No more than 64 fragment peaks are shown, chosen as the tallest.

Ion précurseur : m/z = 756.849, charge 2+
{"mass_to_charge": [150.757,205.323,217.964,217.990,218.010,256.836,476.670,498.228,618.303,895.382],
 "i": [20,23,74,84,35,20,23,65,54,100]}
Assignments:
y(6)	618.303
b(4)	498.228
b(8)	895.382
Best hit: RPEDPNADPSSEAK
Match confidence: weak, 60%
Also possible: none of these (weak, 40%)

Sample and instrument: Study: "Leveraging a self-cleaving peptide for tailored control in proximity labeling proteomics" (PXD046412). The material is from Homo sapiens. The study tests a T2A self-cleaving peptide and a non-cleavable mutant as matched controls for TurboID proximity labeling, so that the protein of interest is present in both experimental and control setups. It is applied to find interactors of the glucocorticoid receptor and the SARS-CoV-2 nucleocapsid and NSP7 proteins in doxycycline-inducible human cells. Conditions of this sample: material: cells; extract: streptavidin pull-down of biotinylated proteins. The proteins were cleaved with trypsin. Spectra from Q Exactive HF. The software merged each recognised isotope cluster into one peak at charge 1.